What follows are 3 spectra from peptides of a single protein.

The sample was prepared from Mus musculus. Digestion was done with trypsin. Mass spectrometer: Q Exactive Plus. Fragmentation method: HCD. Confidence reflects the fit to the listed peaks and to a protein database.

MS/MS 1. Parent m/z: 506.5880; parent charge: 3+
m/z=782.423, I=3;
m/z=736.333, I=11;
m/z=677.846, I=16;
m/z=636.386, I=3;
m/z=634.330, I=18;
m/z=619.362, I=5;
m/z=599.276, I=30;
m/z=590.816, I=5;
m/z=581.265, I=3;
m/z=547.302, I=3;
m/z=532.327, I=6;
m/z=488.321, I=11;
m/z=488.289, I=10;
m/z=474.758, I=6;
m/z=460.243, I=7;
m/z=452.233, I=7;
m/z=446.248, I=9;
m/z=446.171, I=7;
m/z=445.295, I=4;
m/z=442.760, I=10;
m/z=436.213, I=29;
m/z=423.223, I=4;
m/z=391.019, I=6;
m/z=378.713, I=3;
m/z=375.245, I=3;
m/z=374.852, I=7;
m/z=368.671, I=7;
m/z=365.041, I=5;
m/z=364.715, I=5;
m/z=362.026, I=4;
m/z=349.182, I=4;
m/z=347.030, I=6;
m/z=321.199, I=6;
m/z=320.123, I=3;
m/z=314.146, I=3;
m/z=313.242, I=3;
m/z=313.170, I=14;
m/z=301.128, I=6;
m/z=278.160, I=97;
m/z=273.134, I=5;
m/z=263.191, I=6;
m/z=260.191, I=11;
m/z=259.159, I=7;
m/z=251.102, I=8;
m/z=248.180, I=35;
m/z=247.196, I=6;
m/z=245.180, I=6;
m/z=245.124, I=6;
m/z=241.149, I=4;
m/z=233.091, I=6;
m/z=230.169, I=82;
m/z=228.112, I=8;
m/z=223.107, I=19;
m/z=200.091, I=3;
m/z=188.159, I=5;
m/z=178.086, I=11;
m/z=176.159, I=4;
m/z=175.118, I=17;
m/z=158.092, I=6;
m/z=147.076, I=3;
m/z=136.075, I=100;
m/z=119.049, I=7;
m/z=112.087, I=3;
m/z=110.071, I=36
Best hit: YSSSK(+229.16)HYSSSR (99%)
Assigned peaks: 136.075 = immonium Y; 230.169 = whole tag; 110.071 = immonium H; 599.276 = y(5); 436.213 = y(4); 223.107 = a(2); 634.330 = y(9)++; 175.118 = y(1); 677.846 = y(10)++; 736.333 = y(6); 251.102 = b(2); 368.671 = y(6)++; 452.233 = y(10)+++; 460.243 = b(6)++; 301.128 = HY internal; 245.124 = y(2)-NH3; 532.327 = SSK(+229.16) internal; 233.091 = b(2)-H2O; 158.092 = y(1)-NH3; 619.362 = SSSK(+229.16) internal; 273.134 = HY-CO internal; 590.816 = y(8)++; 445.295 = SK(+229.16) internal; 423.223 = y(9)+++; 349.182 = y(3); 782.423 = b(5); 320.123 = b(3)-H2O; 547.302 = y(7)++; 581.265 = y(5)-H2O; 112.087 = immonium R-NH3

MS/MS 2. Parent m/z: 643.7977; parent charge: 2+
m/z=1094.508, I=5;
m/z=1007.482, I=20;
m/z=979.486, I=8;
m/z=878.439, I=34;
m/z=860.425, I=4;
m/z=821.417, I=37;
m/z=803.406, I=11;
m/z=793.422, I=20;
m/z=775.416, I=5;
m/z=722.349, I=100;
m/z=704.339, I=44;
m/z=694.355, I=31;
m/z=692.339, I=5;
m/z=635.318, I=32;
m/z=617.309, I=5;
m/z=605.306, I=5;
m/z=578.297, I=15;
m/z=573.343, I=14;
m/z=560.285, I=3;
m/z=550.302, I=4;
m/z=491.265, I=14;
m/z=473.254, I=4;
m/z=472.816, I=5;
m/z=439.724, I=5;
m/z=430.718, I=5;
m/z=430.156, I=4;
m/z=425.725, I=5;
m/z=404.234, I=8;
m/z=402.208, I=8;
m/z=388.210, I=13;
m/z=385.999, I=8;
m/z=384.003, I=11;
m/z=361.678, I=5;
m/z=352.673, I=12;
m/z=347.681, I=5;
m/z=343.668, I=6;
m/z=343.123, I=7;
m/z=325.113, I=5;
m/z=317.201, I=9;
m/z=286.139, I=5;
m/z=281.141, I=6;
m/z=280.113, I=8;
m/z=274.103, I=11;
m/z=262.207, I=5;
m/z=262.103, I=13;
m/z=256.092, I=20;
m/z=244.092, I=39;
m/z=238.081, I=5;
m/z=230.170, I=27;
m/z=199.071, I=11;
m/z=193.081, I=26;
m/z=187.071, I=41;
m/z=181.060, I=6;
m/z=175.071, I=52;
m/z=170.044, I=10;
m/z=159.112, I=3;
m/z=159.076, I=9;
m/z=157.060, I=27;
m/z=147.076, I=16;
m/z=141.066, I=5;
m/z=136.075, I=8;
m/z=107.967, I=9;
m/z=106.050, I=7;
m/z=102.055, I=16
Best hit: (+229.16)-SSSSGSVGESSS (99%)
Assigned peaks: 722.349 = b(6); 175.071 = y(2)-H2O; 704.339 = b(6)-H2O; 187.071 = GE internal; 821.417 = b(7); 878.439 = b(8); 635.318 = b(5); 694.355 = a(6); 230.170 = whole tag; 193.081 = y(2); 256.092 = GES-H2O internal; 793.422 = a(7); 1007.482 = b(9); 102.055 = immonium E; 578.297 = b(4); 491.265 = b(3); 262.103 = y(3)-H2O; 803.406 = b(7)-H2O; 274.103 = GES internal; 317.201 = b(1); 159.076 = GE-CO internal; 979.486 = a(9); 280.113 = y(3); 404.234 = b(2); 106.050 = y(1); 286.139 = VGE internal; 617.309 = b(5)-H2O; 1094.508 = b(10); 550.302 = a(4); 860.425 = b(8)-H2O; 473.254 = b(3)-H2O; 560.285 = b(4)-H2O

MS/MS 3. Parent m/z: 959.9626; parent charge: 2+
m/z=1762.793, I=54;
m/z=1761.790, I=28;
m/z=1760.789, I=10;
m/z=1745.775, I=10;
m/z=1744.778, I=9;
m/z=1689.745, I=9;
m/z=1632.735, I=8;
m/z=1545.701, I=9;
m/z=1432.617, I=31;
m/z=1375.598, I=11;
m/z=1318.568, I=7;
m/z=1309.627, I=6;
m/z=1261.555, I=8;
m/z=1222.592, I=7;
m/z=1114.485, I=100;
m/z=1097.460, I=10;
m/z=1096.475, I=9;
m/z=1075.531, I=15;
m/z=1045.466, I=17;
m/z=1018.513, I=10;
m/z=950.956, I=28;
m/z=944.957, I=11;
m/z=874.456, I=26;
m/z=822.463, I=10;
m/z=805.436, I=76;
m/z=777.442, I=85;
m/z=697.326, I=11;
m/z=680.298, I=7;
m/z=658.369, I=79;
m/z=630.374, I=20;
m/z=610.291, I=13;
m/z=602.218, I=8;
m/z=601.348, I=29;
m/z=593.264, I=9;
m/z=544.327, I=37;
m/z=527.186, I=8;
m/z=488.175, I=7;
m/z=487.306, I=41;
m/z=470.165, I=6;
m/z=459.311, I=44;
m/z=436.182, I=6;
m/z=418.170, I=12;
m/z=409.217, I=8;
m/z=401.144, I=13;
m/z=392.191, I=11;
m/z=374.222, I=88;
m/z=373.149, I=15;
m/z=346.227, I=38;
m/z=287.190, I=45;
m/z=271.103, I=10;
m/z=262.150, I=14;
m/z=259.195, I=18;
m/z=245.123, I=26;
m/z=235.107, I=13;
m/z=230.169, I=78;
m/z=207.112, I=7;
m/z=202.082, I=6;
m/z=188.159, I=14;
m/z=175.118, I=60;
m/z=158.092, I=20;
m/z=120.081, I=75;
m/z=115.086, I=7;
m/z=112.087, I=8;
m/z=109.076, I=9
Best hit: (+229.16)-GSLGGGFS(-18.01)SGGFSGGSFSR (90%)
Assigned peaks: 1114.485 = y(12); 374.222 = b(2); 777.442 = a(7); 658.369 = b(6); 230.169 = whole tag; 805.436 = b(7); 120.081 = immonium F; 175.118 = y(1); 287.190 = b(1); 459.311 = a(3); 487.306 = b(3); 346.227 = a(2); 544.327 = b(4); 1432.617 = y(16); 601.348 = b(5); 950.956 = precursor-H2O++; 874.456 = b(8); 245.123 = y(2)-NH3; 630.374 = a(6); 158.092 = y(1)-NH3; 259.195 = a(1); 1045.466 = y(11); 1075.531 = b(11); 262.150 = y(2); 235.107 = FS internal; 610.291 = y(6); 392.191 = y(3)-NH3; 1375.598 = y(15); 697.326 = y(7); 271.103 = S(-18.01)SGG internal; 1097.460 = y(12)-NH3; 1018.513 = b(10); 1545.701 = y(17); 1096.475 = y(12)-H2O; 593.264 = y(6)-NH3; 1261.555 = y(13); 1632.735 = y(18); 112.087 = immonium R-NH3; 409.217 = y(3); 1222.592 = b(12); 207.112 = FS-CO internal; 1318.568 = y(14); 680.298 = y(7)-NH3; 1309.627 = b(13); 202.082 = SGG internal

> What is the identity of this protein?
Keratin, type I cytoskeletal 10 (KRT10, P13645, Homo sapiens).

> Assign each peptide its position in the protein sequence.
YSSSKHYSSSR (5-15), GSLGGGFSSGGFSGGSFSR (41-59), SSSSGSVGESSS (568-579).

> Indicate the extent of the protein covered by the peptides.
The coverage comes to 42 of 584 residues, or 7%.